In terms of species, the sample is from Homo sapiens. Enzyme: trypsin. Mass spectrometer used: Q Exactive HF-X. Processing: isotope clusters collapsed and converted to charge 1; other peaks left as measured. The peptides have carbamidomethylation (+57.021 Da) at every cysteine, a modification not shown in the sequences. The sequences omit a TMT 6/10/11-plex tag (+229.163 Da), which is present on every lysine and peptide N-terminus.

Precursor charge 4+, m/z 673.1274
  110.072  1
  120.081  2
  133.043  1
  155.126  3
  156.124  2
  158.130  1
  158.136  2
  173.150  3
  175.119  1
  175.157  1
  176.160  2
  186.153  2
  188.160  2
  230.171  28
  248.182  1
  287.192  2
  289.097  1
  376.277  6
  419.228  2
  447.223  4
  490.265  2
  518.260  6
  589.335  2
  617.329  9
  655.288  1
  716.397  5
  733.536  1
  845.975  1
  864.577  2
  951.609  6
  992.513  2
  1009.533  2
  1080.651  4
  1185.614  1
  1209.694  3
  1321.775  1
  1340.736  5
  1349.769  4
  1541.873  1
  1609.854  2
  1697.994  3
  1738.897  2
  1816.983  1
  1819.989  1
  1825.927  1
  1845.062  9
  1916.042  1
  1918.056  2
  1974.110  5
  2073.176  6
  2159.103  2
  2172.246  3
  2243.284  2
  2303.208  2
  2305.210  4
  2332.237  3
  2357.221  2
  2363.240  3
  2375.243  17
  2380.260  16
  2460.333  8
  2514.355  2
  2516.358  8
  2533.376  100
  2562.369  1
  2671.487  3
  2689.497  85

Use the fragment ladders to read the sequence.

Taking the precursor at m/z 673.1274 with its charge of 4+, we get a neutral mass of 2688.480 Da.

Series: y; read from: C-terminus; start: water plus a proton (19.018):
y1 376.277: +357.259 = K(+229.16)
y2 733.536: +357.259 = K(+229.16)
y3 864.577: +131.041 = M
y4 951.609: +87.032 = S
y5 1080.651: +129.042 = E
y6 1209.694: +129.043 = E
y7 1340.736: +131.042 = M
y8 1697.994: +357.258 = K(+229.16)
y9 1845.062: +147.068 = F
y10 1974.110: +129.048 = E
y11 2073.176: +99.066 = V
y12 2172.246: +99.070 = V
y13 2243.284: +71.038 = A
Taking the last y ion from MH+ leaves 446.20 = a gap that could be C(+57.02) + G, after taking off the terminal +229.16

b series | from N-terminus | start H+ (1.007):
b1 287.192: +286.185 = G with the terminal +229.16
b2 447.223: +160.031 = C(+57.02)
b3 518.260: +71.037 = A
b4 617.329: +99.069 = V
b5 716.397: +99.068 = V
b7 992.513: +276.116 = a gap that could be E + F
b8 1349.769: +357.256 = K(+229.16)
b10 1609.854: +260.085 = a gap that could be E + M
b11 1738.897: +129.043 = E
b12 1825.927: +87.030 = S
MH+ less water exceeds the last b ion by 845.55, corresponding to an open gap

The matched sequence, GCAVVEFKMEESMKK, has a theoretical mass of 2688.482 Da.

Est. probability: 99%
Explained peaks: 2689.497 -> precursor; 230.171 -> intact tag; 617.329 -> b(4); 1845.062 -> y(9); 518.260 -> b(3); 951.609 -> y(4); 2073.176 -> y(11); 376.277 -> y(1); 1340.736 -> y(7); 1974.110 -> y(10); 716.397 -> b(5); 1080.651 -> y(5); 1349.769 -> b(8); 447.223 -> b(2); 1209.694 -> y(6); 1697.994 -> y(8); 2172.246 -> y(12); 1609.854 -> b(10); 419.228 -> a(2); 490.265 -> a(3); 120.081 -> immonium F; 2243.284 -> y(13); 1738.897 -> b(11); 287.192 -> b(1); 992.513 -> b(7); 589.335 -> a(4); 864.577 -> y(3); 1321.775 -> a(8); 733.536 -> y(2); 1825.927 -> b(12); 133.043 -> immonium C(cam)